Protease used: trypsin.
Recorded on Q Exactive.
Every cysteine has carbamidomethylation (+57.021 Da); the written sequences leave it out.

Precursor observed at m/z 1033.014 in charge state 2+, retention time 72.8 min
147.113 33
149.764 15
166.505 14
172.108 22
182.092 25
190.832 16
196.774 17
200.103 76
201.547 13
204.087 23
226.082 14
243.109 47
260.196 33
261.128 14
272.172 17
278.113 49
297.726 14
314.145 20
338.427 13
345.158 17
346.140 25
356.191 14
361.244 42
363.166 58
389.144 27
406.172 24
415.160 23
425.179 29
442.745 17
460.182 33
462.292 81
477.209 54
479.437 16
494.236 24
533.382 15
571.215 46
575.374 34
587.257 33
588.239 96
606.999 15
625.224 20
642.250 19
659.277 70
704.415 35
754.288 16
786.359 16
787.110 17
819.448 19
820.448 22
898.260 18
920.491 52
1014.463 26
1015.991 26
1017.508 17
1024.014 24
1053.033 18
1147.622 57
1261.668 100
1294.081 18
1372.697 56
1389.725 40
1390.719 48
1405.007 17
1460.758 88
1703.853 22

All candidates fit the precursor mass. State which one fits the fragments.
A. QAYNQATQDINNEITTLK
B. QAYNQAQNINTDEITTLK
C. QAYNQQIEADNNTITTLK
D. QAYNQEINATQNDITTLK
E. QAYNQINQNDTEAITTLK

Candidate B: QAYNQAQNINTDEITTLK.

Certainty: confident, 99%
Marked peaks: 147.11 y1 +K, 260.20 y2 +L, 361.24 y3 +T, 462.29 y4 +T, 575.37 y5 +I, 704.42 y6 +E, 819.45 y7 +D, 920.49 y8 +T, 1147.62 y10 +IN, 1261.67 y11 +N, 1389.73 y12 +Q, 1460.76 y13 +A, 200.10 b2 +QA, 363.17 b3 +Y, 477.21 b4 +N, 1017.51 y9-NH3, 1372.70 y12-NH3, 182.09 b2-H2O, 345.16 b3-H2O, 346.14 b3-NH3, 460.18 b4-NH3, 587.26 b5-H2O, 588.24 b5-NH3, 659.28 b6-NH3, 786.36 b7-H2O, 1014.46 b9-NH3, 172.11 a2, 1024.01 precursor-H2O^2, 243.11 internal NQ, 278.11 internal YN, 314.15 internal NQA, 356.19 internal QNI, 406.17 internal YNQ, 1390.72 y12 13C